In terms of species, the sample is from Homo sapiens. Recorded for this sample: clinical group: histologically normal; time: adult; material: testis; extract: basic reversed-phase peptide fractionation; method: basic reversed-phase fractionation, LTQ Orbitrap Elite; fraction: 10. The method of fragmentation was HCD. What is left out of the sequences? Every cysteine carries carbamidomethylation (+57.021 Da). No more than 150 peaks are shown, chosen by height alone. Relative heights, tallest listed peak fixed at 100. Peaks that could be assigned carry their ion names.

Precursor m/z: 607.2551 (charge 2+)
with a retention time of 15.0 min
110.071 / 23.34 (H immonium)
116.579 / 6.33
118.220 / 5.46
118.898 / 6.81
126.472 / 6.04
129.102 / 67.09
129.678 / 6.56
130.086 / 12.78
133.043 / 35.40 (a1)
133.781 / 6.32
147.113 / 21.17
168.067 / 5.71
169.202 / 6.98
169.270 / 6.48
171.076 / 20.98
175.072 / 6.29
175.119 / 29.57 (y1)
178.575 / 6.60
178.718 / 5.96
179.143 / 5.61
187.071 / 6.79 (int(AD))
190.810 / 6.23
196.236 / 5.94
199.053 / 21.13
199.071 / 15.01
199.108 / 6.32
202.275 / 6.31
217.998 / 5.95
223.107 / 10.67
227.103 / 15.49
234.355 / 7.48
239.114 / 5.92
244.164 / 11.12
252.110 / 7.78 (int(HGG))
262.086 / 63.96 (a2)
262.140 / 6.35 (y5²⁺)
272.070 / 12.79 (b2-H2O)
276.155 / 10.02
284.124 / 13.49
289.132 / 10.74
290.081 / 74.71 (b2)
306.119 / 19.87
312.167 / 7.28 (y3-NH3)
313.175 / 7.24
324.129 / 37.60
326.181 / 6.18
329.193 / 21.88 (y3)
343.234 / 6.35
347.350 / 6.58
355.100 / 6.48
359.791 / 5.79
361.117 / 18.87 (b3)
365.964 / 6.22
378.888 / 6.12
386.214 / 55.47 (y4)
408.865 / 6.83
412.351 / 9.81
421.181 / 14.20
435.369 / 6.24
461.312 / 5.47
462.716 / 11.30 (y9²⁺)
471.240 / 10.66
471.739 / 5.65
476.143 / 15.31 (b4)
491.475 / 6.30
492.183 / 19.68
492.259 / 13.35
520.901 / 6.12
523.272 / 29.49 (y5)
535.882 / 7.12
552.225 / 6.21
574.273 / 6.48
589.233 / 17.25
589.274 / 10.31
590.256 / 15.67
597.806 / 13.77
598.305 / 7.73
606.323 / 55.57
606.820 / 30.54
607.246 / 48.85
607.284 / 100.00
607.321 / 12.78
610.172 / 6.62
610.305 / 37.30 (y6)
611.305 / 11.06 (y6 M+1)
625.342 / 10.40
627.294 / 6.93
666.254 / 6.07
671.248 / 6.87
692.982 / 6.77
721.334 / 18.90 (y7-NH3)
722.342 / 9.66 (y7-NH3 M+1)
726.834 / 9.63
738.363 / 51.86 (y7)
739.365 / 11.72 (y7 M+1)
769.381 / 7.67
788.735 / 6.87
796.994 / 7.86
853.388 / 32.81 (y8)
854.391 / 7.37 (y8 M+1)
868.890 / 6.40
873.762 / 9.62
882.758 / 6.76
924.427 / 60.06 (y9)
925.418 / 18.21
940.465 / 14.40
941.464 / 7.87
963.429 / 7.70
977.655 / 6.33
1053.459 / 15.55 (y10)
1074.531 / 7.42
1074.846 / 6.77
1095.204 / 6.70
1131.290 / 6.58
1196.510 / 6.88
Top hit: CEADQSHGGPR [0.99]
Modifications: only the fixed ones
Molecular formula: C46H72N18O19S
Monoisotopic mass: 1212.4942 Da
Precursor mass error: +1.2 ppm
Backbone bonds with an ion: 9 of 10
Protein's organism: Homo sapiens
Residues whose order the peaks leave open: G9-P10